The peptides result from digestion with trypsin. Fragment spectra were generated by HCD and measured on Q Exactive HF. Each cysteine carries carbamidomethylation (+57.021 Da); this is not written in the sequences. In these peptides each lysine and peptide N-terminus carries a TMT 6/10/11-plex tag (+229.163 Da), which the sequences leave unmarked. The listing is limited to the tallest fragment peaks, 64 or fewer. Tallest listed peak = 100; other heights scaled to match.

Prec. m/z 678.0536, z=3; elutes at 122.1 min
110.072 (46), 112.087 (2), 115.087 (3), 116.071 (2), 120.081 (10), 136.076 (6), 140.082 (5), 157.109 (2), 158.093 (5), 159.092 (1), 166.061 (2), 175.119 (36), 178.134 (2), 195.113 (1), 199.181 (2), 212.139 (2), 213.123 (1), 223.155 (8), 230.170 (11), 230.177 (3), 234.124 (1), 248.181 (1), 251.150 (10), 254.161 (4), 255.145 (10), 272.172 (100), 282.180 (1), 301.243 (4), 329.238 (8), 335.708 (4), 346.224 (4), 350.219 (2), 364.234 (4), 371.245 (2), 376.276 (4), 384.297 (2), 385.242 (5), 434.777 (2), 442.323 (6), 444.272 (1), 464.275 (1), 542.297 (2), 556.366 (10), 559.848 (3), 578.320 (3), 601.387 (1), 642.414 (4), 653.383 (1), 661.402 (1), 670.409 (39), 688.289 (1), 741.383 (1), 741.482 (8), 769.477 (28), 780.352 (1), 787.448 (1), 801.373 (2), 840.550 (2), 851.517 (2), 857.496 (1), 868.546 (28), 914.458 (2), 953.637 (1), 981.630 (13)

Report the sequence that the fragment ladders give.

Precursor at m/z 678.0536 and 3+, hence neutral mass 2031.139 Da.

y ladder from the C-terminus, baseline water + proton = 19.018:
y1 175.119: +156.101 = R
y2 272.172: +97.053 = P
y? 688.289: +416.117 = a gap of unknown composition
y? 801.373: +113.084 = L/I
y? 914.458: +113.085 = L/I
Spacing between the final y ion and MH+: 1117.69 = a gap of unknown composition

Beginning at a proton (1.007), read the b ions from the N-terminus:
b1 329.238: +328.231 = V with the terminal +229.16
b2 442.323: +113.085 = L/I
b3 556.366: +114.043 = N
b4 670.409: +114.043 = N
b5 769.477: +99.068 = V
b6 868.546: +99.069 = V
b7 981.630: +113.084 = L/I

Between the cleavages of b 981.630 and y 914.458, by the precursor mass: 137.07 = H

Sequence with mass gaps: VLNNVVLHLL{416.117}PR. Leu and Ile weigh the same, so both are written L.

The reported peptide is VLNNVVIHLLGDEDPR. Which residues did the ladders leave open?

The gap of 416.117 is GDED, calculated 416.118.
Its calculated mass is 2031.132 Da, and the precursor gives 2031.139.

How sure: 99%
Interpreted peaks: 272.17 y2, 110.07 immonium H, 670.41 b4, 175.12 y1, 868.55 b6, 769.48 b5, 981.63 b7, 230.17 intact tag, 556.37 b3, 255.15 y2-NH3, 251.15 internal IH, 329.24 b1, 741.48 a5, 223.16 internal IH-CO, 442.32 b2, 158.09 y1-NH3, 254.16 y2-H2O, 642.41 a4, 364.23 internal IHL, 301.24 a1, 559.85 b8(2+), 112.09 immonium R-NH3, 840.55 a6, 157.11 y1-H2O, 914.46 y8, 851.52 b6-NH3, 801.37 y7, 350.22 internal VIH, 653.38 b4-NH3, 953.64 a7, 688.29 y6